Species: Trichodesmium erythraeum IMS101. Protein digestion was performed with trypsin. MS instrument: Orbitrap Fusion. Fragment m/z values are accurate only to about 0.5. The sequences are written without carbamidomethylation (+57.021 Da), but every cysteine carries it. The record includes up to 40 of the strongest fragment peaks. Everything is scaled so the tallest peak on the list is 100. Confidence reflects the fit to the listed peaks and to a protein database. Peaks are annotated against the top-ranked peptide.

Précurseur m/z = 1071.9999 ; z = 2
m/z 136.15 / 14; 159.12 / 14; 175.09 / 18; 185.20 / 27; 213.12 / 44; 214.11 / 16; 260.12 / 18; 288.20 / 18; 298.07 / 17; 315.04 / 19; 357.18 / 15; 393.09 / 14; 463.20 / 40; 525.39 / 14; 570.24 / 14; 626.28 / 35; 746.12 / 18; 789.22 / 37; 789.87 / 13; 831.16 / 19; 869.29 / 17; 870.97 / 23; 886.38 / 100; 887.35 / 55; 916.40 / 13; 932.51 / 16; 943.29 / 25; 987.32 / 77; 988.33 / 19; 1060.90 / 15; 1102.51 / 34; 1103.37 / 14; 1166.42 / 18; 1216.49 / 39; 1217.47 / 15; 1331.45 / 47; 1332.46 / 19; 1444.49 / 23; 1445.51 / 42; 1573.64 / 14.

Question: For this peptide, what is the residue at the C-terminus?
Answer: R, arginine.

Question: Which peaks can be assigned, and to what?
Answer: y1 (175.09); y3 (463.20); y4 (626.28); y5 (789.22); y6 (886.38); y7 (987.32); y8 (1102.51); y9 (1216.49); y10 (1331.45); y11 (1444.49); b2 (213.12); y6-17 (869.29); y13-18^2 (870.97); a2 (185.20); a4 (357.18); Imm-Y (136.15); Imm-W (159.12); y6 iso1 (887.35); y7 iso1 (988.33); y8 iso1 (1103.37); y9 iso1 (1217.47); y10 iso1 (1332.46)

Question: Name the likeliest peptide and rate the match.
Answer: VLATWQLDNDTPYYQCR
P(correct): 0.99

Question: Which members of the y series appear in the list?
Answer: y1, y3, y4, y5, y6, y7, y8, y9, y10 and y11.

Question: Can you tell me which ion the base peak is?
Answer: The peak at m/z 886.38 is the ion y6, which here means the last 6 residues (PYYQCR), charge 1+.